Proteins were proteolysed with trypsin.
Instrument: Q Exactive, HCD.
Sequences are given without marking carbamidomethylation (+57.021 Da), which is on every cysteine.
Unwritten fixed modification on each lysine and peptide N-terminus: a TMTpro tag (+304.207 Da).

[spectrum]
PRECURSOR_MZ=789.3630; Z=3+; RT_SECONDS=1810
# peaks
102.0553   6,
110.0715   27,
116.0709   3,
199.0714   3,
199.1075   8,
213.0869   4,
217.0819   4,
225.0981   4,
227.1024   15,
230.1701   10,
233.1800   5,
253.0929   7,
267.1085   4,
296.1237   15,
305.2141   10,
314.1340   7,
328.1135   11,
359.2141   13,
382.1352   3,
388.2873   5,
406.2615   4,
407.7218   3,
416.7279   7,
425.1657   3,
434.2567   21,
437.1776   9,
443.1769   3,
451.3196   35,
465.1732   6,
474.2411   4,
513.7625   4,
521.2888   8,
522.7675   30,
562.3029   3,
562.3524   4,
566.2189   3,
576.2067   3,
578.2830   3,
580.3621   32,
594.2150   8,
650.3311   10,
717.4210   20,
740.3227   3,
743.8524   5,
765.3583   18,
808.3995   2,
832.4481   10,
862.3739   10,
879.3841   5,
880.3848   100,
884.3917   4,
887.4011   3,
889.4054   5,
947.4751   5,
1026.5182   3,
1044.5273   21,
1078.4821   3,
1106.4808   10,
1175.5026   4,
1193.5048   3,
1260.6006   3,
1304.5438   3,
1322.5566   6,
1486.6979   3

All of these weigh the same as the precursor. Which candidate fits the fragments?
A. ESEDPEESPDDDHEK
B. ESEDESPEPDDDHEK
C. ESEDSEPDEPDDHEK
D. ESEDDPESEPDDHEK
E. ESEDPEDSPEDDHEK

ESEDDPESEPDDHEK (D).

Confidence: secure, 99%
Labelled peaks:
451.32,y1
580.36,y2
717.42,y3
359.21,y3²⁺
832.45,y4
416.73,y4²⁺
947.48,y5
474.24,y5²⁺
1044.53,y6
522.77,y6²⁺
1260.60,y8
1486.70,y10
743.85,y10²⁺
434.26,b1
521.29,b2
650.33,b3
765.36,b4
880.38,b5
1106.48,b7
1193.50,b8
1322.56,b9
562.35,y2-H2O
407.72,y4-H2O²⁺
1026.52,y6-H2O
513.76,y6-H2O²⁺
578.28,y7-H2O²⁺
862.37,b5-H2O
1175.50,b8-H2O
1304.54,b9-H2O
406.26,a1
1078.48,a7
199.07,int. SE-H2O
199.11,int. PE-CO
213.09,int. DP
217.08,int. SE
225.10,int. DH-CO
227.10,int. PE
253.09,int. DH
267.11,int. HE
296.12,int. PES-H2O
314.13,int. PES
328.11,int. DDP
382.14,int. DHE
443.18,int. PESE
465.17,int. PDDH
594.22,int. PDDHE
102.06,E immonium
110.07,H immonium
305.21,cleaved tag